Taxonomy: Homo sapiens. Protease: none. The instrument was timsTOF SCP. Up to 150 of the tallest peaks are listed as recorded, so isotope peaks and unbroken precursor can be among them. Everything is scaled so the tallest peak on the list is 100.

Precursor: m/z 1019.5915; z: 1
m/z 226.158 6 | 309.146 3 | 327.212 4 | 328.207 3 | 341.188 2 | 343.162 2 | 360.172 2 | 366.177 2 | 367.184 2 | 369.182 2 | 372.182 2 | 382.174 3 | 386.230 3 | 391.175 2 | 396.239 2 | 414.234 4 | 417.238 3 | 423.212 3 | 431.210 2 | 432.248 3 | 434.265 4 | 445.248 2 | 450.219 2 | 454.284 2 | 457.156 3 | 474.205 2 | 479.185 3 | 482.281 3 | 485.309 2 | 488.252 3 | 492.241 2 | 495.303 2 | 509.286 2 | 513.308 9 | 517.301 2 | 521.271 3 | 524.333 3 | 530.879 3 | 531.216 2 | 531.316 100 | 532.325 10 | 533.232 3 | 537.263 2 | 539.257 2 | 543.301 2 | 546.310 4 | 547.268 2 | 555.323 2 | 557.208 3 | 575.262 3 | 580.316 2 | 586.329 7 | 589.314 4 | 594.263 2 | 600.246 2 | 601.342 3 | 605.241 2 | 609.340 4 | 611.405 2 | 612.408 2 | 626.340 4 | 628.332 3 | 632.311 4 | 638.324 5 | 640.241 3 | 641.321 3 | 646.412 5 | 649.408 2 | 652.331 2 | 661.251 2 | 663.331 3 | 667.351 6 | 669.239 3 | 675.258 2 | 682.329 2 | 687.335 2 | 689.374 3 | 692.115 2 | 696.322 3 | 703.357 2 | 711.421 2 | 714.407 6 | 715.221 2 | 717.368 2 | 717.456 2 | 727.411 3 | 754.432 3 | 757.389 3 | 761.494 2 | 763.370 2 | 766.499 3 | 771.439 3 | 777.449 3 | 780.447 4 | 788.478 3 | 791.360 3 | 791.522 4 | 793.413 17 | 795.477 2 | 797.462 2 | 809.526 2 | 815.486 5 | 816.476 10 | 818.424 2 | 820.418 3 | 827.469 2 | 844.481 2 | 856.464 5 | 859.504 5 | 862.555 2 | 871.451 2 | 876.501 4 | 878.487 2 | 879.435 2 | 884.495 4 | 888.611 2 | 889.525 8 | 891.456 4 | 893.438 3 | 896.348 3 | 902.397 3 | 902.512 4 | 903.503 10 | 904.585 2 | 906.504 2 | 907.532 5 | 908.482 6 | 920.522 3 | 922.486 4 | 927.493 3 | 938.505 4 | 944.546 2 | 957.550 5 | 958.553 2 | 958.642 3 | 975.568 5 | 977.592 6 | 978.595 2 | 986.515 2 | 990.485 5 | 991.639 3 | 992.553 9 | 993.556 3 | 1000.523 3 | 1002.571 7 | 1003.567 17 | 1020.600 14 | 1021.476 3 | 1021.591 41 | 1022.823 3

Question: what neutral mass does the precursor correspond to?
Taking the proton mass 1.00728 off the m/z and then multiplying by 1 gives 1018.584 Da.

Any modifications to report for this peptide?
No.

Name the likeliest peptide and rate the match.
ILFDPKTSV
Probability correct: 99%

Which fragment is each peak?
531.32 (y5), 793.41 (y7), 532.33 (y5 iso1), 513.31 (y5-H2O), 586.33 (b5), 1002.57 (prec-NH3), 714.41 (b6), 815.49 (b7), 884.50 (b8-H2O), 902.51 (b8), 414.23 (int. PKTS), 434.27 (y4), 488.25 (int. FDPK), 628.33 (y6-H2O), 417.24 (y4-NH3), 906.50 (y8), 797.46 (b7-H2O), 341.19 (int. DPK)

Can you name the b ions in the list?
b5, b6, b7 and b8.